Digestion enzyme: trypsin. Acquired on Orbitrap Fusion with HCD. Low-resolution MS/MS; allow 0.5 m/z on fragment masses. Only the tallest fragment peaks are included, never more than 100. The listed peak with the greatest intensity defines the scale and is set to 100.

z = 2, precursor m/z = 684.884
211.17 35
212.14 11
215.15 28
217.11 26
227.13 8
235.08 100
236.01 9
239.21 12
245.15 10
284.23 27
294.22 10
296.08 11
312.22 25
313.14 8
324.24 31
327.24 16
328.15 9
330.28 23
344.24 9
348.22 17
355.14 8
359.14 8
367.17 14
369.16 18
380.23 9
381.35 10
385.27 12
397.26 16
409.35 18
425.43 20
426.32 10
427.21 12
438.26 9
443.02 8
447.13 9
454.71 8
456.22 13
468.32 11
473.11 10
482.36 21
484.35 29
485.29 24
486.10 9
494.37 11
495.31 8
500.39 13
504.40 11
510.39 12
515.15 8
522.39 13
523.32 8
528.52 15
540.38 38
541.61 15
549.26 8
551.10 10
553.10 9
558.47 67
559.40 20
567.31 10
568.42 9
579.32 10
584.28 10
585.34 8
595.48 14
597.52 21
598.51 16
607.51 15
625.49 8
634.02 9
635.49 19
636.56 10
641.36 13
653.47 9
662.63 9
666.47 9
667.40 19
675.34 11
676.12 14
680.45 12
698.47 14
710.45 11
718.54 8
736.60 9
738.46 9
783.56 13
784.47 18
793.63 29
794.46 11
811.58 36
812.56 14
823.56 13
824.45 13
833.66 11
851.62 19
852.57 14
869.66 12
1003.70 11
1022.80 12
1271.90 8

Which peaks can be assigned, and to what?
y2 235.08, b3 284.23, y3-H2O 330.28, y3 348.22, b4-H2O 367.17, b4 385.27, b5-H2O 482.36, b5 500.39, y5-H2O 540.38, y5 558.47, y5+i 559.40, b6-H2O 579.32, b6 597.52, precursor-H2O^2 676.12, b7-H2O 680.45, b7 698.47, b8 811.58, b8+i 812.56, y8 869.66, b10-H2O 1003.70

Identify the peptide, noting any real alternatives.
#1 GLLTDPTLPLLTD, 99%

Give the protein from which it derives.
Chloroplastic import inner membrane translocase subunit HP30-1 (HP30-1, Q9SCK3), residues 218 to 230; the same sequence is also encoded elsewhere (other genes: 1).

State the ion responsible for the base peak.
Peak at m/z 235.08, assigned y2: the last 2 residues (TD), charge 1+.